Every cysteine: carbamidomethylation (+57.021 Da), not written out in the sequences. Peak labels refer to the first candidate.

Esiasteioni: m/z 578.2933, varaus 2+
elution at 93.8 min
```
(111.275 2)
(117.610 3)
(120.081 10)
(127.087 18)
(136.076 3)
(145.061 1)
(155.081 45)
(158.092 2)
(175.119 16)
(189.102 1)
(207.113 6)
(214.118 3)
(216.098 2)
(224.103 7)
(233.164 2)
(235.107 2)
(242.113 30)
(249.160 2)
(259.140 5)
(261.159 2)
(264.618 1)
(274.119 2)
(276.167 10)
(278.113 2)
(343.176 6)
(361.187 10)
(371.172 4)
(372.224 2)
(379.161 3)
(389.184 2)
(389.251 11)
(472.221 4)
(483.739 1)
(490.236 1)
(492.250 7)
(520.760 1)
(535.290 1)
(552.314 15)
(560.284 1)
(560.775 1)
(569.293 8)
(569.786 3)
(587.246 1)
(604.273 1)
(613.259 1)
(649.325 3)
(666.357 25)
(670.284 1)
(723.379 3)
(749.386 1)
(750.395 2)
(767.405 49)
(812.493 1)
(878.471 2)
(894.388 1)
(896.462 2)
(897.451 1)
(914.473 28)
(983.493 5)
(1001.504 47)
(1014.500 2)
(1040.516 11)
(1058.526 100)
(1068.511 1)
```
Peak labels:
175.119	y1
276.167	y2
389.251	y3
552.314	y4
666.357	y5
767.405	y6
914.473	y7
1001.504	y8
1058.526	y9
155.081	b2
242.113	b3
389.184	b4
604.273	b6
158.092	y1-17
259.140	y2-17
372.224	y3-17
535.290	y4-17
649.325	y5-17
896.462	y7-18
897.451	y7-17
983.493	y8-18
492.250	y8-18^2
1040.516	y9-18
520.760	y9-18^2
224.103	b3-18
371.172	b4-18
472.221	b5-18
587.246	b6-17
127.087	a2
214.118	a3
361.187	a4
569.293	parent-18^2
569.786	parent-17^2
145.061	int GS
207.113	int SF-28
216.098	int TN
235.107	int SF
278.113	int NY
379.161	int TNY
120.081	immonium F
136.076	immonium Y
Putative peptide: PGSFTNYITR [0.99]
Mods: none
Calculated mass: 1154.5720 Da
Cleavages seen: 9 of 9
Neutral mass: 1154.572 Da
Cleavage: one end was not made by the enzyme
Residues the ladder does not order: none

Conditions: Peptides were generated by digestion with trypsin. The method of fragmentation was HCD.